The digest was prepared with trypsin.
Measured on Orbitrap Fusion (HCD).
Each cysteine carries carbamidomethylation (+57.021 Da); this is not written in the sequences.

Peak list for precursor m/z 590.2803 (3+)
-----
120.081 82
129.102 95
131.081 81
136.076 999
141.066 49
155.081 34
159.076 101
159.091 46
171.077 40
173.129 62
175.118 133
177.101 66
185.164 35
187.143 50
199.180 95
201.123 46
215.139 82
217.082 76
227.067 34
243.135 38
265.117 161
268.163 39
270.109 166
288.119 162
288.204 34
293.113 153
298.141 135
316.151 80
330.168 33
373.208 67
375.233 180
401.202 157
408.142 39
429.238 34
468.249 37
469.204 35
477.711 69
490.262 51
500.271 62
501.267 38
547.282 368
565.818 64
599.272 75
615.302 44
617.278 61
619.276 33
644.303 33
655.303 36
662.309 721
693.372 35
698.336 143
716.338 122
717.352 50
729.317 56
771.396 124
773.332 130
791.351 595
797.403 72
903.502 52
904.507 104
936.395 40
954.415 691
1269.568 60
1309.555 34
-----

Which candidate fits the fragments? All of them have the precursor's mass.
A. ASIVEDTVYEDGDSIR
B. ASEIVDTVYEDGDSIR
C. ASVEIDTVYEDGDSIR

Choice B (ASEIVDTVYEDGDSIR). Looking at matched b and y ions, we get 14 for A, 16 for B and 14 for C.

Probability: 0.99
What each peak is: 136.08 is Imm-Y; 662.31 is y6; 954.42 is y8; 791.35 is y7; 547.28 is y5; 375.23 is y3; 270.11 is b3-H2O; 288.12 is b3; 265.12 is int(YE-CO); 401.20 is b4; 293.11 is int(YE); 698.34 is b7-H2O; 298.14 is int(VDT-H2O); 175.12 is y1; 716.34 is b7; 159.08 is b2; 215.14 is int(EI-CO); 131.08 is a2; 316.15 is int(VDT); 217.08 is int(SE); 797.40 is b8-H2O; 477.71 is y8(2+); 373.21 is a4; 173.13 is int(TV-CO); 500.27 is b5; 1269.57 is y11; 490.26 is y4; 141.07 is b2-H2O; 201.12 is int(TV); 615.30 is b6; 936.40 is y8-H2O; 408.14 is int(YED); 243.14 is int(EI); 288.20 is y2; 644.30 is y6-H2O; 330.17 is int(SEI)